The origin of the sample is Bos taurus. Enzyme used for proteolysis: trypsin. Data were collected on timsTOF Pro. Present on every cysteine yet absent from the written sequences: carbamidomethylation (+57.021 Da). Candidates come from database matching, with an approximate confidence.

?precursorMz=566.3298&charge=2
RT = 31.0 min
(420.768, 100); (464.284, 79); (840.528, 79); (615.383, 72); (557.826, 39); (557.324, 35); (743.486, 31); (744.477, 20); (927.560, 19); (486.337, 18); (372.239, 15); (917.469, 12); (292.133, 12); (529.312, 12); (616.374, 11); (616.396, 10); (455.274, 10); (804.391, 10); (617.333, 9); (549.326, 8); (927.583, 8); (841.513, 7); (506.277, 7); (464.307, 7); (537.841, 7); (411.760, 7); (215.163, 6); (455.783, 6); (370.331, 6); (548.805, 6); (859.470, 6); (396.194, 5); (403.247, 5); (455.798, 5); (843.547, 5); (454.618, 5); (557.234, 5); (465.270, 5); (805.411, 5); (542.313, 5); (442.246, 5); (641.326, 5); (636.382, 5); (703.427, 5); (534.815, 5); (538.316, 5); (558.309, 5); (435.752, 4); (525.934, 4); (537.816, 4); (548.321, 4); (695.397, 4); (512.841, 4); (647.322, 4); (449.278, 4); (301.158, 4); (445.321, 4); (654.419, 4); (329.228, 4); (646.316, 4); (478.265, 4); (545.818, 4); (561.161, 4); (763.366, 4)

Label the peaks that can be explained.
292.133  b3
372.239  y6++
411.760  y7-H2O++
420.768  y7++
455.274  y8-H2O++
464.284  y8++
486.337  y4
529.312  y9-NH3++
537.816  y9++
538.316  y9++ isotope
557.324  p-H2O++
557.826  p-NH3++
615.383  y5
646.316  b6
743.486  y6
840.528  y7
927.560  y8

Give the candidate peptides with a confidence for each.
GFSPKEVLVR 99%

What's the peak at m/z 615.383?
At m/z 615.383: y5, corresponding to the last 5 residues (EVLVR), charge 1+.

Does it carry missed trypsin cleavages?
missed=1; after K5.